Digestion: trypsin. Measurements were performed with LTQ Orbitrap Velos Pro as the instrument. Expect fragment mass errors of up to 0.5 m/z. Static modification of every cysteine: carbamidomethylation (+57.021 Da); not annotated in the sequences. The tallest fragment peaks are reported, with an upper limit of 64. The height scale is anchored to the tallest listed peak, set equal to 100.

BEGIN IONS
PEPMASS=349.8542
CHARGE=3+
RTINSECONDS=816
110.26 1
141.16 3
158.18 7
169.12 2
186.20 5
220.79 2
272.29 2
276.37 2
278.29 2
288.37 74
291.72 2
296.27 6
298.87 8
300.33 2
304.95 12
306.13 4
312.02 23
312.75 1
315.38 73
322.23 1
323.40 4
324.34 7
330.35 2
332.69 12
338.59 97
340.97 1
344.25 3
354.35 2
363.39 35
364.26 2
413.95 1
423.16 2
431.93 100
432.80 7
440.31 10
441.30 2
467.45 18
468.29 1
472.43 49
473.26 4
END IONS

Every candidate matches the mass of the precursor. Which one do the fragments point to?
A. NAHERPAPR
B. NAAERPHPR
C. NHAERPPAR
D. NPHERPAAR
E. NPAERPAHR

The answer is A, NAHERPAPR. Matched b and y ions: 10 for A, 4 for B, 7 for C, 2 for D and 3 for E.

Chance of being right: 0.99
What each peak is:
* 440.31 = y4
* 298.87 = y5^2 +R
* 363.39 = y6^2 +E
* 431.93 = y7^2 +H
* 288.37 = y7^3
* 467.45 = y8^2 +A
* 312.02 = y8^3
* 186.20 = b2 +NA
* 323.40 = b3 +H
* 304.95 = b5^2 +ER
* 169.12 = b2-NH3
* 441.30 = y4 isotope